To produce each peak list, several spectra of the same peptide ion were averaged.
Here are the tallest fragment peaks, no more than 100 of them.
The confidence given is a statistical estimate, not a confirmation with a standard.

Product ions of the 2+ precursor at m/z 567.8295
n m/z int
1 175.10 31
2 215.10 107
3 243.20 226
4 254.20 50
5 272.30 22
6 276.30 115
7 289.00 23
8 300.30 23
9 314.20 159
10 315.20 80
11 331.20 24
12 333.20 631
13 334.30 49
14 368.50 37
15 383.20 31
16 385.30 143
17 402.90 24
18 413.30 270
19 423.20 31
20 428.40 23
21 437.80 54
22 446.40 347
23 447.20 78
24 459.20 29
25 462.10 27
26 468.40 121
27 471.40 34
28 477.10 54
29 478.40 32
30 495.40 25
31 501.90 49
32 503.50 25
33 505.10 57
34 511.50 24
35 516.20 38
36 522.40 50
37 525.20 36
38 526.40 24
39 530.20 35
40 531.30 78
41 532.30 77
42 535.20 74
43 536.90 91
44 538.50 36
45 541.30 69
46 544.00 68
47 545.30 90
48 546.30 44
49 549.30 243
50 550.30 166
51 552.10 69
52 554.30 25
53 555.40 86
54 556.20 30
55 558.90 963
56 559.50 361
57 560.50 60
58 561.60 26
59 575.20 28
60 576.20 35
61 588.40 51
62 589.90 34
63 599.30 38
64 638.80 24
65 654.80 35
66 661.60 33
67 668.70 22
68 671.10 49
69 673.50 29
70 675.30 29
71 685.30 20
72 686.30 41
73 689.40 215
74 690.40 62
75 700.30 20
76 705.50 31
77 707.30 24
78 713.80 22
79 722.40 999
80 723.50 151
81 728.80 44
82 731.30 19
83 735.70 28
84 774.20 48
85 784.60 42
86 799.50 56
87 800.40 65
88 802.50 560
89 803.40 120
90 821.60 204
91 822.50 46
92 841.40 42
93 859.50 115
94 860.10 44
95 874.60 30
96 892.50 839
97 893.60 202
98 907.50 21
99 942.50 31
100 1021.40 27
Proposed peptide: LEAVYLLGTR
Probability: 0.99
Mods: none | Share of listed intensity explained: 63% | Order not shown by the fragments: L1-E2, Y5-L6
Peak assignments: {"175.10": "y1 +R", "276.30": "y2 +T", "333.20": "y3 +G", "446.40": "y4 +L", "722.40": "y6 +YL", "821.60": "y7 +V", "892.50": "y8 +A", "243.20": "b2 +LE", "314.20": "b3 +A", "413.30": "b4 +V", "689.40": "b6 +YL", "802.50": "b7 +L", "859.50": "b8 +G", "874.60": "y8-18", "942.50": "b9-18", "215.10": "a2", "385.30": "a4", "558.90": "precursor-18^2", "447.20": "y4+i", "690.40": "b6+i", "723.50": "y6+i", "803.40": "b7+i", "822.50": "y7+i", "893.60": "y8+i"}

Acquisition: The sample derives from Schizosaccharomyces pombe. Precursor fragmentation: CID. Fragment tolerance: 0.5 m/z.